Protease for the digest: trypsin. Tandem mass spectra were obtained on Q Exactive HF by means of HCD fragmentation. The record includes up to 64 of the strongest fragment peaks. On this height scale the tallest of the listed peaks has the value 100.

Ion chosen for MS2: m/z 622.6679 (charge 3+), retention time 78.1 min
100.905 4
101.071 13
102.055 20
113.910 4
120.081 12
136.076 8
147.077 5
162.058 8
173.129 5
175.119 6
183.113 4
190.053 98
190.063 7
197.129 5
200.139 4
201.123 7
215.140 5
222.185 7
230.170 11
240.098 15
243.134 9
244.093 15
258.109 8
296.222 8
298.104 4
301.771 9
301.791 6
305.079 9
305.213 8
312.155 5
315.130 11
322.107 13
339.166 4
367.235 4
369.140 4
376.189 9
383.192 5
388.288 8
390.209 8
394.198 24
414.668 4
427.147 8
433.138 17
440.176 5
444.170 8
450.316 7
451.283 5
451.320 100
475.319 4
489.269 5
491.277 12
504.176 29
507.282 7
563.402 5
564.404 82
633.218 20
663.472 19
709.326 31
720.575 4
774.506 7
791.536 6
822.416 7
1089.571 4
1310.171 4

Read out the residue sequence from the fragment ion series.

Given a precursor m/z of 622.6679 and a charge of 3+, the neutral mass equals 1864.982 Da.

The y ions, taken from the C-terminus, build up from water plus a proton (19.018):
y1 451.320: +432.302 = K(+304.21)
y2 564.404: +113.084 = L/I
y3 663.472: +99.068 = V
y4 791.536: +128.064 = Q
Final y -> MH+: 1074.45 = a stretch of undetermined residues

Reading from the N-terminal end, the b series starts at a proton (1.007):
b1 190.053: +189.046 = M(+15.99) with the terminal +42.01
b2 305.079: +115.026 = D
b3 433.138: +128.059 = Q
b4 504.176: +71.038 = A
b5 633.218: +129.042 = E

Joining the ladders at b 633.218 and y 791.536: 442.24 = a stretch of undetermined residues

Sequence with mass gaps: [Acetyl]-M[Oxidation]DQAE<gap 442.24>QVLK[TMTpro]. Mass does not tell L from I, so L stands for either.

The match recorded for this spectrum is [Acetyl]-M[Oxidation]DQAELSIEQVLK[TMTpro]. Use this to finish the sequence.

442.24 = LSIE (calculated 442.243)
Total: 1864.978 Da calculated, 1864.982 Da from the precursor.

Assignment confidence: 0.99
Marked peaks:
- 101.07: immonium Q
- 102.06: immonium E
- 162.06: a1
- 173.13: int. LS-CO
- 183.11: int. LS-H2O
- 190.05: b1
- 201.12: int. LS
- 215.14: int. EL-CO
- 240.10: int. EQ-H2O
- 243.13: int. EL
- 244.09: int. DQ
- 258.11: int. EQ
- 305.08: b2
- 305.21: intact tag
- 315.13: int. DQA
- 369.14: b3-CH4SO
- 433.14: b3
- 440.18: b4-CH4SO
- 444.17: int. DQAE
- 451.32: y1
- 504.18: b4
- 564.40: y2
- 633.22: b5
- 663.47: y3
- 774.51: y4-NH3
- 791.54: y4